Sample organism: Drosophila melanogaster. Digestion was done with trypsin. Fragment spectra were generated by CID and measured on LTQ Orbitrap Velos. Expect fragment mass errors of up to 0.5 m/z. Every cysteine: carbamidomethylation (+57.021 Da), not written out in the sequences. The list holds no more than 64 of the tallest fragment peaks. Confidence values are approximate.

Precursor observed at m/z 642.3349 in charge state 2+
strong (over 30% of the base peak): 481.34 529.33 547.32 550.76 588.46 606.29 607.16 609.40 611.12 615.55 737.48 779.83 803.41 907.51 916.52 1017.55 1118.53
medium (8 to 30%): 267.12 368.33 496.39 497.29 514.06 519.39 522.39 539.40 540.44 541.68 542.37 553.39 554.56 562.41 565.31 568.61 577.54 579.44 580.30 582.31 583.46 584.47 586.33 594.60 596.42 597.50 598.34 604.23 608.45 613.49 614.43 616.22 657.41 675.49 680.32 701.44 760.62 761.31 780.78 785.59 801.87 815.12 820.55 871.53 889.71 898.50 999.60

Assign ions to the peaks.
y2 +TF at 267.12, y3 +T at 368.33, y4 +L at 481.34, y6 +GA at 609.40, y7 +A at 680.32, y8 +G at 737.48, y10 +GL at 907.51, b6 at 547.32, b7 +G at 604.23, b8 +A at 675.49, b10 +GA at 803.41, b11 +L at 916.52, b12 +T at 1017.55, b13 +T at 1118.53, b6-H2O at 529.33, b7-H2O at 586.33, b8-H2O at 657.41, b11-H2O at 898.50, b12-H2O at 999.60, a6 at 519.39

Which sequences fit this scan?
GVGYGLGAGALTTF, 0.99

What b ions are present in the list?
b6, b7, b8, b10, b11, b12 and b13.

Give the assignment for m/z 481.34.
m/z 481.34 is labelled y4, which refers to the last 4 residues (LTTF), charge 1+.

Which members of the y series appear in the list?
y2, y3, y4, y6, y7, y8 and y10.

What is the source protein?
Muscle LIM protein Mlp84B (Mlp84B, Q24400), residues 482 to 495.